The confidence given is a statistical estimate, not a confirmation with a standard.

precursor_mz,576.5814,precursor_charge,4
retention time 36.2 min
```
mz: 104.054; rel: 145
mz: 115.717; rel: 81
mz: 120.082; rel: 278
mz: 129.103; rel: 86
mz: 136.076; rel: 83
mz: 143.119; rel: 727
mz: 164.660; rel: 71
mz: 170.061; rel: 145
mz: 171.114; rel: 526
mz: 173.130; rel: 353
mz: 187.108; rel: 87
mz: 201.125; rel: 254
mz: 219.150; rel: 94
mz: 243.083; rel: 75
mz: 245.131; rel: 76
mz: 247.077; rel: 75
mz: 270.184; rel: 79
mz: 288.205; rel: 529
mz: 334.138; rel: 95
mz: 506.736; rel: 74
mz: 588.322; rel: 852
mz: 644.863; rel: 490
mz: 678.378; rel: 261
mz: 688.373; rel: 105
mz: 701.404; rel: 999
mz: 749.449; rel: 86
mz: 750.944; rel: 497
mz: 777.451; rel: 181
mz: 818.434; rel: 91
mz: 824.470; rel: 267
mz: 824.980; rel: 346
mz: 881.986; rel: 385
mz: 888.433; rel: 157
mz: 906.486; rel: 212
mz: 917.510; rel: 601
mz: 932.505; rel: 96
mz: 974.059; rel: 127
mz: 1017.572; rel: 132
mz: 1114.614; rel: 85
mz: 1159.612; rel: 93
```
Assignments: 120.082 is immonium F, 143.119 is a2, 171.114 is b2, 173.130 is internal SL-CO, 187.108 is internal VS, 201.125 is internal SL, 270.184 is b3, 288.205 is y2, 588.322 is y10++, 644.863 is y11++, 701.404 is y12++, 750.944 is y13++, 824.470 is y14++, 824.980 is b16-H2O++, 881.986 is y15++, 917.510 is y16++, 974.059 is y17++, 1017.572 is y18++
Proposed peptide: AVVSLADFVLIPTRPSPHDLR
Confidence: 99%
PTMs: none
Formula: C105H171N29O29
Monoisotopic mass: 2302.2798 Da
Precursor error: +7.3 ppm
Explained intensity: 75%
Cleavages seen: 11 of 20
From protein: Chromosome partitioning protein ParA (C3Y92_02320, A0A4P6HM31)
Residues whose order the peaks leave open: A1-V2, P12-D19, L20-R21

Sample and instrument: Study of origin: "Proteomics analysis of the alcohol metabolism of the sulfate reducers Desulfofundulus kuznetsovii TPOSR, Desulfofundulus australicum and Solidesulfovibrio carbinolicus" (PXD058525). The proteins were cleaved with trypsin. Instrument: Orbitrap Exploris 480, HCD.